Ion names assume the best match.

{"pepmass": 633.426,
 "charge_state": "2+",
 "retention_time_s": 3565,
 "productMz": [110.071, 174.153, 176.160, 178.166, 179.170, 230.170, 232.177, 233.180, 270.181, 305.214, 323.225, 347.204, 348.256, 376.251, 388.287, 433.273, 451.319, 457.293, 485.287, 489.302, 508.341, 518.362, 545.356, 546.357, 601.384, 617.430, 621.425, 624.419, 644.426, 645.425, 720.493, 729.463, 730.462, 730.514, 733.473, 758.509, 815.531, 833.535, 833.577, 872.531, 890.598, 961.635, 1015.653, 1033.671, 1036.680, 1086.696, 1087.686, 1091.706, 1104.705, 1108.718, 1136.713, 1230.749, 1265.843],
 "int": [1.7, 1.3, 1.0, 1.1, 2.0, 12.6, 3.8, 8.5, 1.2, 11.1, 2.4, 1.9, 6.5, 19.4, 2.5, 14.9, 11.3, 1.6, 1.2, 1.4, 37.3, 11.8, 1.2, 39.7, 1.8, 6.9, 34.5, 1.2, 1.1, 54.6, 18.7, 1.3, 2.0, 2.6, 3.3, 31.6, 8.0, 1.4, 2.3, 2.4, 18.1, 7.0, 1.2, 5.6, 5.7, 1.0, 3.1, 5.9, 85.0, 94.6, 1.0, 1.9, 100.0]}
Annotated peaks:
internal-GLV 270.181
cleaved tag 305.214
a1 348.256
b1 376.251
b2 433.273
y1 451.319
y2 508.341
a3 518.362
b3 546.357
a4 617.430
y3 621.425
p-H2O^2 624.419
b4 645.425
y4 720.493
a5 730.514
b5 758.509
b6 815.531
y5 833.577
y6 890.598
p 1265.843
Suggested sequence: [+304.2071]-AGLVIGK[+304.2071], probability 0.99
PTMs: a TMTpro tag on the N-terminus and a TMTpro tag on K7; Calculated mass: 1264.8364 Da; Explained intensity: 62%; Bonds covered: 6 of 6; Residues the ladder does not order: none

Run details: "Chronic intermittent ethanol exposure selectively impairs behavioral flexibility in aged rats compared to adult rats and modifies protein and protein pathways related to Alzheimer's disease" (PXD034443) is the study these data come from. The sample comes from Rattus norvegicus. Conditions of this sample: material: hippocampus; time: aged (70 weeks old at start); tmt mix: ethanol gavage and water gavage rats; fraction: 18. The proteins underwent trypsin digestion. The peptides were measured on Q Exactive HF.